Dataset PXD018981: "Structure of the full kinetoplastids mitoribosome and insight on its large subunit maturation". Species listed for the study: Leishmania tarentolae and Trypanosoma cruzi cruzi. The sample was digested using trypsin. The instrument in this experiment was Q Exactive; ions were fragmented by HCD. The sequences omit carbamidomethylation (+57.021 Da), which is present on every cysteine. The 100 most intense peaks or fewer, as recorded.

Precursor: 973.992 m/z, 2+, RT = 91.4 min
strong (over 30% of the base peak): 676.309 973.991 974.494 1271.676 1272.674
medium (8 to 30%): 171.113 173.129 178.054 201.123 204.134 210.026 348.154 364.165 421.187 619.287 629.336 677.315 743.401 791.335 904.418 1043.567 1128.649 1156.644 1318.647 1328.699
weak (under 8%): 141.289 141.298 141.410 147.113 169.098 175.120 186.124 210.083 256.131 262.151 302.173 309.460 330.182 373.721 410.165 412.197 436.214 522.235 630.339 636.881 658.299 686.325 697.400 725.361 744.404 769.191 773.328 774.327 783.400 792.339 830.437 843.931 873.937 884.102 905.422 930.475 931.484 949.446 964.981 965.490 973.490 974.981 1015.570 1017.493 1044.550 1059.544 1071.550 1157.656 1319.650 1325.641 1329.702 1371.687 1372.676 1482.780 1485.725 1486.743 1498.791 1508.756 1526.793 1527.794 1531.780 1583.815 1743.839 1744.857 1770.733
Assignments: 147.113 = y1, 204.134 = y2, 364.165 = y3, 421.187 = y4, 522.235 = y5, 619.287 = y6, 676.309 = y7, 791.335 = y8, 904.418 = y9, 1017.493 = y10, 1318.647 = y13, 1531.780 = y15, 873.937 = y17^2, 201.123 = b2, 302.173 = b3, 629.336 = b6, 930.475 = b9, 1043.567 = b10, 1156.644 = b11, 1271.676 = b12, 1328.699 = b13, 1526.793 = b15, 1583.815 = b16, 1743.839 = b17, 186.124 = y2-18, 658.299 = y7-18, 773.328 = y8-18, 173.129 = a2, 1015.570 = a10, 1128.649 = a11, 964.981 = prec-18^2, 973.991 = prec^2, 256.131 = internal GPT, 630.339 = b6 13C, 677.315 = y7 13C, 774.327 = y8-18 13C, 792.339 = y8 13C, 905.422 = y9 13C, 931.484 = b9 13C, 965.490 = prec-18^2 13C, 974.494 = prec^2 13C, 1157.656 = b11 13C, 1272.674 = b12 13C, 1319.650 = y13 13C, 1329.702 = b13 13C, 1527.794 = b15 13C, 1744.857 = b17 13C
Best hit: SLTNGRPGFIIDGPTGCGK
Conf.: very strong
Cleavages seen: 14 of 18; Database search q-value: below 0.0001; Protein match: Small ribosomal subunit protein mS29 (LtaPh_1200400, A0A640KGW8); Residues the ladder does not order: S1-L2, G5-R6, P7-F9